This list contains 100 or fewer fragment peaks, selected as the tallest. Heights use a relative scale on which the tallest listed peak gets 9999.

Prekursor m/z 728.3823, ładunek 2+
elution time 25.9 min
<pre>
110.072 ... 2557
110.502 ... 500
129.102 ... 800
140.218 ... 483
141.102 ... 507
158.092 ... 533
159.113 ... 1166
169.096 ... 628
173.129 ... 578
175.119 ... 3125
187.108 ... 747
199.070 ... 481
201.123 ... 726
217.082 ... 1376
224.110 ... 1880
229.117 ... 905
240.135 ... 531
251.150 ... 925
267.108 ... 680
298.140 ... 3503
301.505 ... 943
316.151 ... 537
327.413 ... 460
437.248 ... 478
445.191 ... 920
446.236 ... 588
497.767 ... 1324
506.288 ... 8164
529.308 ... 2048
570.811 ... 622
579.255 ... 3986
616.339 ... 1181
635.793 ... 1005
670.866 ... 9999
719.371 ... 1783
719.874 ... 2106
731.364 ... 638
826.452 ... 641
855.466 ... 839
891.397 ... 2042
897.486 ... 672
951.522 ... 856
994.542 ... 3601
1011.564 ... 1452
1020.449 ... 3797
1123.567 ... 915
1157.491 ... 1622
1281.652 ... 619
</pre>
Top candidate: DTVEPAASRPSLGR, probability 90%
Formula: C60H102N20O22
Monoisotopic mass: 1454.7478 Da
Intensity explained: 62%
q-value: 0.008
Order not shown by the fragments: P5-R9, P10-G13
Assignments:
PA-CO internal: 141.102
y1-NH3+: 158.092
PA internal: 169.096
TV-CO internal: 173.129
y1+: 175.119
b2-H2O+: 199.070
TV internal: 201.123
b2+: 217.082
VE internal: 229.117
PAA internal: 240.135
b3-H2O+: 298.140
b3+: 316.151
b4+: 445.191
y10-NH3++: 497.767
y10++: 506.288
y5+: 529.308
y11++: 570.811
y13++: 670.866
precursor-H2O++: 719.371
precursor-NH3++: 719.874
y8-NH3+: 826.452
y9-NH3+: 897.486
y10-NH3+: 994.542
y10+: 1011.564
b13+: 1281.652

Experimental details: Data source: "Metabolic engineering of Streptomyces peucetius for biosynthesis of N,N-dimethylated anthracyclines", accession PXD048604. Species: Streptomyces peucetius subsp. caesius. Digested with trypsin. Tandem mass spectra were obtained on Q Exactive HF by means of HCD fragmentation.